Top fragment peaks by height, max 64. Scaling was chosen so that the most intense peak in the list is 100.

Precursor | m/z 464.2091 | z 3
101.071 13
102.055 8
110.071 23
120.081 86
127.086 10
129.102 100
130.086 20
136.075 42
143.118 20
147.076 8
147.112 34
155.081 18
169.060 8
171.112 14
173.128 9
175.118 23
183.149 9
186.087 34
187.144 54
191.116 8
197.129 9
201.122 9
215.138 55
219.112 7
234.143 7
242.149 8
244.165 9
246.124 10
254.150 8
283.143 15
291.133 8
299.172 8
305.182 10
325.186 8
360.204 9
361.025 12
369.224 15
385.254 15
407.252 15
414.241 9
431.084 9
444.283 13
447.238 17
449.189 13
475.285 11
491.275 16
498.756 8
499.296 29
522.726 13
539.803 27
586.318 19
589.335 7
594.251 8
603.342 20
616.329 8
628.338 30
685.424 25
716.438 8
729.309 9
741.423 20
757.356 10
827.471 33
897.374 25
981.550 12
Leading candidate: IGAFGYM(cam)EC(cam)SAK - 30% / (cam)-IGAFGYMEC(cam)SAK - 5%
Precursor neutral mass: 1389.605 Da
Ions assigned under the best match: [(102.055, "imm(E)"), (120.081, "imm(F)"), (129.102, "y1-H2O+"), (130.086, "y1-NH3+"), (136.075, "imm(Y)"), (143.118, "a2+"), (147.112, "y1+"), (171.112, "b2+"), (201.122, "y2-NH3+"), (242.149, "b3+"), (305.182, "y3+"), (594.251, "y5+")]

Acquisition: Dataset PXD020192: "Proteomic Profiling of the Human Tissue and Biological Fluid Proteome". Sample: Homo sapiens. Protease used: trypsin. Spectra from Q Exactive HF, fragmentation method HCD.